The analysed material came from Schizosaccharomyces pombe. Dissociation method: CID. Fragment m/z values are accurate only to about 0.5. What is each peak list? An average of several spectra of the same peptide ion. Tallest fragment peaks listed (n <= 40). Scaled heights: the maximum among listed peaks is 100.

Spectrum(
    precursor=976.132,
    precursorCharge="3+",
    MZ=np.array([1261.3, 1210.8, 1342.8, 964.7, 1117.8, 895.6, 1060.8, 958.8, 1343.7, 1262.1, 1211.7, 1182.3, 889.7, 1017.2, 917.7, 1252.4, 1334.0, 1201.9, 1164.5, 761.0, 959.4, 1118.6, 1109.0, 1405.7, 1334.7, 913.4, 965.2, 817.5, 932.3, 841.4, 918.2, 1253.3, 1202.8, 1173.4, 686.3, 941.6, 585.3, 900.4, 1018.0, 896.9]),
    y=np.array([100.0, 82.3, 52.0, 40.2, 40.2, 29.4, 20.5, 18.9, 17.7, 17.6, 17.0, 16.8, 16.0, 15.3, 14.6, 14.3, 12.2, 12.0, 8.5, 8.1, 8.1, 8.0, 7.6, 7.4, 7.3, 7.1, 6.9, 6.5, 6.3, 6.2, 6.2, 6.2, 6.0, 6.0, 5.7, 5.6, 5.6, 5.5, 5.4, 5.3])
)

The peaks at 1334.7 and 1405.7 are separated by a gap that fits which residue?
The match is alanine (A): gap 71.0, residue mass 71.0.

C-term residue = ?
Arginine, written R.

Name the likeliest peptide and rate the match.
NGAYTGENSAQSLIDAGITYTLTGHSER, 0.99

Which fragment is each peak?
585.3 (y5); 686.3 (y6); 761.0 (y14^2+); 817.5 (y15^2+); 841.4 (y24^3+); 895.6 (y25^3+); 900.4 (y8); 917.7 (y17^2+); 965.2 (b10); 1017.2 (y19^2+); 1060.8 (y20^2+); 1117.8 (y21^2+); 1164.5 (y10); 1182.3 (y22^2+); 1210.8 (y23^2+); 1261.3 (y24^2+); 1334.7 (y12); 1342.8 (y25^2+); 1405.7 (y13)

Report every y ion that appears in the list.
y5, y6, y8, y10, y12, y13, y14, y15, y17, y19, y20, y21, y22, y23, y24 and y25.

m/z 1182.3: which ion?
You are looking at y22^2+ at m/z 1182.3, which corresponds to the last 22 residues (ENSAQSLIDAGITYTLTGHSER), charge 2+.

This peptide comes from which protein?
Triosephosphate isomerase (tpi1, P07669), residues 71 to 98.

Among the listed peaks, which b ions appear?
b10.